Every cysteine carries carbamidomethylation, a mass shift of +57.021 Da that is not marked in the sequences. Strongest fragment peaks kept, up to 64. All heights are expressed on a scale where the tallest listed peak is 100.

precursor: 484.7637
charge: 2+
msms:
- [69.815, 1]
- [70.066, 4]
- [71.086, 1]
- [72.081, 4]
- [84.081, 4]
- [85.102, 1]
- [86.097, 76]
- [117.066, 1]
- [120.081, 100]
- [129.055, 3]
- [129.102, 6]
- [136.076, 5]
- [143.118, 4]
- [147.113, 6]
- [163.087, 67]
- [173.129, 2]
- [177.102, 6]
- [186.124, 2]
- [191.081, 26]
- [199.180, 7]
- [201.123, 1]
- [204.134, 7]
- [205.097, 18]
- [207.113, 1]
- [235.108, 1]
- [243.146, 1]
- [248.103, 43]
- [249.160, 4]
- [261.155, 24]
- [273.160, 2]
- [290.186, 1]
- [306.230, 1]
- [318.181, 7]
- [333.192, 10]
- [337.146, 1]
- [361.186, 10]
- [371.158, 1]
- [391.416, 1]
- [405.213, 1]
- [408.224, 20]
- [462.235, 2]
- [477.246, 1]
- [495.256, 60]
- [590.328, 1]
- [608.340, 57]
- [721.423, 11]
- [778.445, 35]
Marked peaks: {"147.113": "y1", "204.134": "y2", "261.155": "y3", "408.224": "y4", "495.256": "y5", "608.340": "y6", "721.423": "y7", "778.445": "y8", "191.081": "b1", "248.103": "b2", "361.186": "b3", "129.102": "y1-H2O", "186.124": "y2-H2O", "243.146": "y3-H2O", "477.246": "y5-H2O", "590.328": "y6-H2O", "163.087": "a1", "333.192": "a3", "173.129": "int. IS-CO", "177.102": "int. FG-CO", "201.123": "int. IS", "205.097": "int. FG", "207.113": "int. SF-CO", "235.108": "int. SF", "405.213": "int. ISFG", "84.081": "imm(K-NH3)", "86.097": "imm(L/I)", "120.081": "imm(F)"}
Interpretation: (+43.01)-FGLISFGGK, probability 85%
Chemical formula: C46H69N11O12; Precursor mass error: +0.1 ppm; Backbone bonds with an ion: 8 of 8; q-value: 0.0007; Protein match: VWFA domain-containing protein (NEMVEDRAFT_v1g225879, A8DW18); Location: 84-92; Precursor neutral mass: 967.513 Da; Stretches of unproven order: none

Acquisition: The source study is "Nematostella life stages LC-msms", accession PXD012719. Sample from Nematostella vectensis. The sample was digested using trypsin. The spectra were recorded on Q Exactive. The software merged each recognised isotope cluster into one peak at charge 1.